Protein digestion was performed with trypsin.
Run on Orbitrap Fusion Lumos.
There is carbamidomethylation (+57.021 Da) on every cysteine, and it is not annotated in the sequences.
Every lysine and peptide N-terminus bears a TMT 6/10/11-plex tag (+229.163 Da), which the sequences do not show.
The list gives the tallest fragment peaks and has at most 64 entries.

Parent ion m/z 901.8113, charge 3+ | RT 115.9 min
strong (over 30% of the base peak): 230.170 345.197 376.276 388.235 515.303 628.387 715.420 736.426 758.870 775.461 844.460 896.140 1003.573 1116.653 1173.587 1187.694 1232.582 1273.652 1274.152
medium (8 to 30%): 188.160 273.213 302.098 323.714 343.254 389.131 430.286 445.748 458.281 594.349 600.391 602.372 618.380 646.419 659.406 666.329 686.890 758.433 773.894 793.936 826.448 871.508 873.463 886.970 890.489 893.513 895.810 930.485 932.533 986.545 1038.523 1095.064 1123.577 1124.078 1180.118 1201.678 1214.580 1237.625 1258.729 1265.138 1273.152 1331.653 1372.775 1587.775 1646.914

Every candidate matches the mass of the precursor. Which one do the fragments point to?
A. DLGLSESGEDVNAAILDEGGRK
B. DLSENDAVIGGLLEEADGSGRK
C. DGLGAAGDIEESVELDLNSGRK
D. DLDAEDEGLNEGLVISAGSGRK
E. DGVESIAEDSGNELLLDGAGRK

Answer A: DLGLSESGEDVNAAILDEGGRK.

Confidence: 0.99
Assigned peaks:
376.276 → y1
646.419 → y4
323.714 → y4^2
775.461 → y5
388.235 → y5^2
890.489 → y6
445.748 → y6^2
1003.573 → y7
1116.653 → y8
1187.694 → y9
594.349 → y9^2
1258.729 → y10
1372.775 → y11
686.890 → y11^2
736.426 → y12^2
793.936 → y13^2
886.970 → y15^2
930.485 → y16^2
1038.523 → y18^2
1095.064 → y19^2
1123.577 → y20^2
1180.118 → y21^2
345.197 → b1
458.281 → b2
515.303 → b3
628.387 → b4
715.420 → b5
844.460 → b6
1232.582 → b10
1331.653 → b11
1587.775 → b14
758.433 → y5-17
873.463 → y6-17
986.545 → y7-17
826.448 → b6-18
1214.580 → b10-18
430.286 → a2
600.391 → a4
895.810 → precursor-18^3
896.140 → precursor-17^3
302.098 → int. GED
389.131 → int. SGED
230.170 → tag ion
1124.078 → y20^2 M+1